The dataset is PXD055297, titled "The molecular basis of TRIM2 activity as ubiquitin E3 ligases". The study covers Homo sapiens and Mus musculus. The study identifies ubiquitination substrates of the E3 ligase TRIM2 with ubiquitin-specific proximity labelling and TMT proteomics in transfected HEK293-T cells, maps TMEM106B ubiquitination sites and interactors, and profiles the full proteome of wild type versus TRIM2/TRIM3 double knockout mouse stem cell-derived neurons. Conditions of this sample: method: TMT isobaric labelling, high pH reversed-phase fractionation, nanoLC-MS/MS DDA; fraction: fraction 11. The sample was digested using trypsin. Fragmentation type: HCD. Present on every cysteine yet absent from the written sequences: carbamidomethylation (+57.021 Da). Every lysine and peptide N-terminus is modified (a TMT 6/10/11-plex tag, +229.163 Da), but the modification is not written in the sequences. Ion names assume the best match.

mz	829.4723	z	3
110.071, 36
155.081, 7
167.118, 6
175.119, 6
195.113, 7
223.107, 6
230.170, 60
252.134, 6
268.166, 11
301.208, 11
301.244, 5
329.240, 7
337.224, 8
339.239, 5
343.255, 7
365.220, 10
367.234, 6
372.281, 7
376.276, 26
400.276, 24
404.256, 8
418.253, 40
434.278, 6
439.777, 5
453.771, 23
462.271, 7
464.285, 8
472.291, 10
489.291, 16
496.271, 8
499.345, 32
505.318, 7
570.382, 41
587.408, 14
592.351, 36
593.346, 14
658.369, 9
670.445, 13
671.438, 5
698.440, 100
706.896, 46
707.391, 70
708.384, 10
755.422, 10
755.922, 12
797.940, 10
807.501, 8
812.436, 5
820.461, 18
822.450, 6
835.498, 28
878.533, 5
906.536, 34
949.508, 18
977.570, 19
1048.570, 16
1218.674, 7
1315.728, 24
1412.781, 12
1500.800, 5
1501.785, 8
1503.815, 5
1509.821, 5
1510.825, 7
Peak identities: 376.276 is y1 +K, 505.318 is y2 +E, 592.351 is y3 +S, 820.461 is y5 +ID, 949.508 is y6 +E, 1048.570 is y7 +V, 1218.674 is y9 +GI, 1315.728 is y10 +P, 658.369 is y10²⁺, 1412.781 is y11 +P, 706.896 is y11²⁺, 755.422 is y12²⁺ +P, 301.208 is b1 +A, 400.276 is b2 +V, 499.345 is b3 +V, 570.382 is b4 +A, 698.440 is b5 +Q, 835.498 is b6 +H, 418.253 is b6²⁺, 906.536 is b7 +A, 453.771 is b7²⁺, 977.570 is b8 +A, 489.291 is b8²⁺, 372.281 is a2, 670.445 is a5, 807.501 is a6, 155.081 is int PG, 167.118 is int PP-CO, 195.113 is int PP, 252.134 is int PPG, 268.166 is int PGI, 365.220 is int PPGI, 367.234 is int PGIV, 462.271 is int PPPGI, 464.285 is int PPGIV, 110.071 is immonium H, 230.170 is tag ion, 707.391 is y11²⁺ 13C, 755.922 is y12²⁺ 13C
Match: AVVAQHAAPPPGIVEIDSEK - almost certain, 99%
Molecular formula: C106[13C]8H186N26[15N]2O33 | Precursor mass error: +0.2 ppm | Intensity explained: 83% | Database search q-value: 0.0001